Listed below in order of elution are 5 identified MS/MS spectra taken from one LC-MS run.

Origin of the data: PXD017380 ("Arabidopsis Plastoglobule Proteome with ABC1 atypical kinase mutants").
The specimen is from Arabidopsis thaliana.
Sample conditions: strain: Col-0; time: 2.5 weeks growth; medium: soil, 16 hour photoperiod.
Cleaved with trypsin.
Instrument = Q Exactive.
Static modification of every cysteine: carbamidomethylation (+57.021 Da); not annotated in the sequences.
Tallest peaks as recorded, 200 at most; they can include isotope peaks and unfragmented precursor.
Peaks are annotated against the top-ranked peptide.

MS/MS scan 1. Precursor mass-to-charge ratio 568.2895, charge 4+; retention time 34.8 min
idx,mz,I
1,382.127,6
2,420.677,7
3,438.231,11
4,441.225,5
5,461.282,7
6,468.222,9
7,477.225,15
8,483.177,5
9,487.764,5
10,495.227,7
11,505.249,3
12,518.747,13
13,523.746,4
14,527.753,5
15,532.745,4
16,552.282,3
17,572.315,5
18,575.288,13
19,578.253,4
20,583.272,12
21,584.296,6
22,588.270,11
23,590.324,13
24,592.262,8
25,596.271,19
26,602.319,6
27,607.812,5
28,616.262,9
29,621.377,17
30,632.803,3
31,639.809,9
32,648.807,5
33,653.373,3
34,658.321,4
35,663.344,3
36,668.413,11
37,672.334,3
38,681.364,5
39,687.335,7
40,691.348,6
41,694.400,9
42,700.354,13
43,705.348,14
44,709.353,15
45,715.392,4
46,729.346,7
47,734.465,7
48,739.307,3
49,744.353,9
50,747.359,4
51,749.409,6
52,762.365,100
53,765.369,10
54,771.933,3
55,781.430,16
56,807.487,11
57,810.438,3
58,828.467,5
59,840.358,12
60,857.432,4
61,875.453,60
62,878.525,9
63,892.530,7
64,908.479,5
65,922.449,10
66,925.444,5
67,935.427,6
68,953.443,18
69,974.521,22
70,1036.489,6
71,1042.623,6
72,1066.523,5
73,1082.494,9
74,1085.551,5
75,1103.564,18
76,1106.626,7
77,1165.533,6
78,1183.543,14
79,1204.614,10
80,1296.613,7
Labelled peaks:
y4: 461.282
y5: 590.324
y6: 705.348
y7: 762.365
y8: 875.453
y8++: 438.231
y9: 974.521
y9++: 487.764
y10: 1103.564
y10++: 552.282
y11: 1204.614
b5: 596.271
b6: 709.353
b8: 953.443
b8++: 477.225
b9: 1066.523
b10++: 584.296
b11: 1296.613
b11++: 648.807
y5-H2O: 572.315
y6-H2O: 687.335
y7-H2O: 744.353
y8-H2O: 857.432
y10-H2O: 1085.551
b5-H2O: 578.253
b6-H2O: 691.348
b8-H2O: 935.427
b8-H2O++: 468.222
b10-H2O++: 575.288
b11-H2O++: 639.809
a6: 681.364
a8: 925.444
internal PM[+15.9949]LTE: 588.270
Leading candidate: LTEDHIPM[+15.9949]LTEVLGDEDKAK
Assignment confidence: 99%
Bonds covered: 11 of 19
Precursor neutral mass: 2269.129 Da
Residues whose order the peaks leave open: L1-H5, P7-M8, D17-K20

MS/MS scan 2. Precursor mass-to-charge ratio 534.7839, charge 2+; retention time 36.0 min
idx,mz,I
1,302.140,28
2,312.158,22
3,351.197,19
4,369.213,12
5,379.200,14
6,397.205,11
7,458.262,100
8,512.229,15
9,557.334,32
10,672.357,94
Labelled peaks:
y4: 458.262
y5: 557.334
y6: 672.357
b4: 397.205
b5: 512.229
b4-H2O: 379.200
a4: 369.213
internal DVP: 312.158
Leading candidate: [-17.0265]-QVSVDVPDVK
Assignment confidence: 90%
Bonds covered: 3 of 9
Precursor neutral mass: 1067.553 Da
Residues whose order the peaks leave open: Q1-V4, P7-K10

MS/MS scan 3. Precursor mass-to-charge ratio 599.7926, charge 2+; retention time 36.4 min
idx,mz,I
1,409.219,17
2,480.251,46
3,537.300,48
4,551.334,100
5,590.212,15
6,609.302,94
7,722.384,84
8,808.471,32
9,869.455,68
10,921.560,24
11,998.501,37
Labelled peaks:
y3: 409.219
y4: 480.251
y5: 609.302
y6: 722.384
y7: 869.455
y8: 998.501
Leading candidate: EAEFLEASFR
Assignment confidence: 99%
Bonds covered: 6 of 9
Precursor neutral mass: 1197.571 Da
Residues whose order the peaks leave open: E1-A2, S8-R10

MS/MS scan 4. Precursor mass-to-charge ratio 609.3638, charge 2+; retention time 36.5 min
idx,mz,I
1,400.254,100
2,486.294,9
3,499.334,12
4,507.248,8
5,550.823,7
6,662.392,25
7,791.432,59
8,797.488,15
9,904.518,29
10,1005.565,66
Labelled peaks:
y4: 400.254
y5: 499.334
y6: 662.392
y7: 791.432
y8: 904.518
y9: 1005.565
y10-H2O++: 550.823
internal TLEY: 507.248
Leading candidate: VLTLEYVPGVK
Assignment confidence: 99%
Bonds covered: 6 of 10
Precursor neutral mass: 1216.713 Da
Residues whose order the peaks leave open: V1-L2, P8-K11

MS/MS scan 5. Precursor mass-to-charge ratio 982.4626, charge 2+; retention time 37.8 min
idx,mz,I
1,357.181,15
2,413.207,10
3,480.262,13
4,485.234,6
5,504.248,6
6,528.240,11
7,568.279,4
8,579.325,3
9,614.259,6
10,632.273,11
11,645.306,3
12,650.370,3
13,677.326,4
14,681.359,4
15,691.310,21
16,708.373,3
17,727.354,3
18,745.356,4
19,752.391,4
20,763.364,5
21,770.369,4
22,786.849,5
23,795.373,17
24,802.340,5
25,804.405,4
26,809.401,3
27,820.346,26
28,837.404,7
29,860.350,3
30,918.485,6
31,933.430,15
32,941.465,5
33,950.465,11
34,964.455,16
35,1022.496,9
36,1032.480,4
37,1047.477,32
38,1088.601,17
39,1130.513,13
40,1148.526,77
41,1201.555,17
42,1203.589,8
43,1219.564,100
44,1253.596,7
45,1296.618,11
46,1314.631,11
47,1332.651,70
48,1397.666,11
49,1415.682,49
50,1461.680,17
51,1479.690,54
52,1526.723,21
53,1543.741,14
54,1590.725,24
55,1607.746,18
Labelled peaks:
y3: 413.207
y4: 528.240
y5: 691.310
y6: 820.346
y7: 933.430
y8: 1047.477
y9: 1148.526
y10: 1219.564
y11: 1332.651
y12: 1479.690
y13: 1607.746
b4: 357.181
b5: 485.234
b6: 632.273
b7: 745.356
y6-H2O: 802.340
y9-H2O: 1130.513
y10-H2O: 1201.555
y11-H2O: 1314.631
y12-CH4SO: 1415.682
y12-H2O: 1461.680
y13-CH4SO: 1543.741
y13-NH3: 1590.725
y13-H2O++: 795.373
b6-CH4SO: 568.279
b6-H2O: 614.259
b7-CH4SO: 681.359
b7-H2O: 727.354
precursor-CH4SO++: 950.465
Leading candidate: DGALQM[+15.9949]LATNIEYDEHK
Assignment confidence: 99%
Bonds covered: 11 of 16
Precursor neutral mass: 1962.911 Da
Residues whose order the peaks leave open: D1-L4, E15-K17